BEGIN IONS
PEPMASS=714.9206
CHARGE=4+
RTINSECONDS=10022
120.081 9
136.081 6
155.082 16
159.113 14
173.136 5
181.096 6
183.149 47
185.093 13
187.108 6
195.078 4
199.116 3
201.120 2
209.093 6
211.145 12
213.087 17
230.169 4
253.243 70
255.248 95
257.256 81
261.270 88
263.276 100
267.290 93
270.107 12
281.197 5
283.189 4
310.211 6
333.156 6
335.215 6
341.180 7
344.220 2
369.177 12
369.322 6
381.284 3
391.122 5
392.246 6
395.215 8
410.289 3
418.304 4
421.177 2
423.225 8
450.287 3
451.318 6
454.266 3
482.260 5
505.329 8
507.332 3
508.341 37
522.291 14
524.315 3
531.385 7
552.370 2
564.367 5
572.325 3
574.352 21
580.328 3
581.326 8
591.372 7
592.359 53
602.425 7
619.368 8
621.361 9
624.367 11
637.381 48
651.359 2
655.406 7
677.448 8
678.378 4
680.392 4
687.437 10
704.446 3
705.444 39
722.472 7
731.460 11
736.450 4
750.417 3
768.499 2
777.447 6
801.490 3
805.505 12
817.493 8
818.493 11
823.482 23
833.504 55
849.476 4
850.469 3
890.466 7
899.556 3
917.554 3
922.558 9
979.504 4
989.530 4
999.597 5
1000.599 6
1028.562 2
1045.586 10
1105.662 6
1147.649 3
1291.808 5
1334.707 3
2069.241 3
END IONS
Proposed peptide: (+304.21)-SLSLQPDPIVVPGDVIVSVEGK(+304.21), 99%
Mods: a TMTpro tag on the N-terminus and a TMTpro tag on K22 | Formula: C117[13C]14H220N26[15N]4O39 | Error: +1.0 ppm | Explained intensity: 32% | Cleavages seen: 12 of 21 | Observed mass: 2855.653 Da | Order not shown by the fragments: P6-D7, P8-I16
Explained peaks: internal PGD = 270.107, internal PIV = 310.211, internal VPGD = 369.177, b1 = 392.246, internal PDPI = 423.225, y1 = 451.318, internal PGDVI = 482.260, b2 = 505.329, y2 = 508.341, internal PDPIV = 522.291, a3 = 564.367, b3-H2O = 574.352, internal PGDVIV = 581.326, b3 = 592.359, y3-H2O = 619.368, internal PDPIVV = 621.361, y3 = 637.381, a4 = 677.448, b4-H2O = 687.437, b4 = 705.444, y4 = 736.450, a5 = 805.505, y5 = 823.482, b5 = 833.504, y6 = 922.558, b7-NH3 = 1028.562, b7 = 1045.586
Probably co-isolated: (+304.21)-LLAESVTEVEIFGK(+304.21), 3+, precursor 715.09. Ions: b2 = 531.385, y3 = 655.406, b4 = 731.460, b5 = 818.493, b6 = 917.554, b8 = 1147.649

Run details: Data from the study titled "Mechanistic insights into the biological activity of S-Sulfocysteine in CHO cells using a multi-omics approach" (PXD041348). organism=Cricetulus griseus. Conditions of this sample: run type: fraction series; strain: CHO-K1 GS; material: cells; extract: tryptic peptides, high pH reversed-phase fraction; fraction: fraction 3. Protease used: trypsin. The mass spectrometer was timsTOF Pro.